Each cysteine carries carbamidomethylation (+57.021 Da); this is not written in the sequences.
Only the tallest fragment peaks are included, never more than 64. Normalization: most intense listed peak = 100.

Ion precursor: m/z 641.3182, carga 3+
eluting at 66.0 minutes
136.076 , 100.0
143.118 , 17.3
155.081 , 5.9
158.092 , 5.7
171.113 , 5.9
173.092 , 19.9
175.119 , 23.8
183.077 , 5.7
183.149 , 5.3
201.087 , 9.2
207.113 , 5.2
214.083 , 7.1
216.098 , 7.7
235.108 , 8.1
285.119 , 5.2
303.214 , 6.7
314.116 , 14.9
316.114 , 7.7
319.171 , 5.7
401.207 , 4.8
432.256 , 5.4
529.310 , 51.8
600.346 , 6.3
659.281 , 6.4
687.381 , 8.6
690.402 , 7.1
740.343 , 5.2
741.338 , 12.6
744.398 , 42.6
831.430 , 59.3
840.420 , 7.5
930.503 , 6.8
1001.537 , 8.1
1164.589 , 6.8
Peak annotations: 175.119 [y1], 319.171 [y3], 432.256 [y4], 529.310 [y5], 600.346 [y6], 687.381 [y7], 744.398 [y8], 831.430 [y9], 930.503 [y10], 1001.537 [y11], 1164.589 [y12], 201.087 [b2], 659.281 [b7], 158.092 [y1-NH3], 183.077 [b2-H2O], 314.116 [b3-H2O], 740.343 [b8-H2O], 173.092 [a2], 143.118 [AV-CO internal], 171.113 [AV internal], 207.113 [YA-CO internal], 216.098 [GSA internal], 235.108 [YA internal], 136.076 [immonium Y]
Best candidate: EAMGGNVVYAVSGSAPLGSR
Conf.: very strong, 99%
Modifications: none; Precursor mass error: -1.9 ppm; Explained intensity: 86%; Bond coverage: 13 of 19; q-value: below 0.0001; Precursor neutral mass: 1920.933 Da; Stretches of unproven order: E1-A2, M3-V7, G18-S19

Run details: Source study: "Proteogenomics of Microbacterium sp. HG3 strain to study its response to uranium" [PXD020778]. Sample origin: Microbacterium sp. Conditions of this sample: strain: HG3. Enzyme: trypsin. Mass spectrometer used: Q Exactive HF.